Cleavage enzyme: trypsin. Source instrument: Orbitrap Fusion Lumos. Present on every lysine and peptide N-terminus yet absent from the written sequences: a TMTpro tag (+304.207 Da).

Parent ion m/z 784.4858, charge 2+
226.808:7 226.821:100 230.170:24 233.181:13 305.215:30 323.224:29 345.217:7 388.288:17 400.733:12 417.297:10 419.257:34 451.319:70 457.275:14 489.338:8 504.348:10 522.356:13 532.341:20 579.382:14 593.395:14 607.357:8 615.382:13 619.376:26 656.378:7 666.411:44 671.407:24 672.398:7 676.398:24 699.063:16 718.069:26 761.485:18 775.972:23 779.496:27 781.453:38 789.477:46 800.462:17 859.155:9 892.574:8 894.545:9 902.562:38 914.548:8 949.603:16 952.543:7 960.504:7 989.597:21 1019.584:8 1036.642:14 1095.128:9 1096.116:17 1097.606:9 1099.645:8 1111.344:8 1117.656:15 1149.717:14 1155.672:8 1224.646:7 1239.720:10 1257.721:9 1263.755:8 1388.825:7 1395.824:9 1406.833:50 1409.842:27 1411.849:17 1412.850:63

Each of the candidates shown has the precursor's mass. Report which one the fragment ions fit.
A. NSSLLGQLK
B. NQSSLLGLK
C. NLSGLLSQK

Choice C (NLSGLLSQK). Matched b and y ions stand at 4 for A, 4 for B and 16 for C.

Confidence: firm
Peaks accounted for: 451.32 = y1, 789.48 = b5, 666.41 = y3, 902.56 = b6, 419.26 = b1, 305.22 = intact tag, 779.50 = y4, 619.38 = b3, 676.40 = b4, 775.97 = precursor-17(2+), 989.60 = b7, 532.34 = b2, 761.49 = y4-18, 949.60 = y6, 1117.66 = b8, 1036.64 = y7, 579.38 = y2, 1149.72 = y8, 504.35 = a2, 892.57 = y5, 1099.65 = b8-18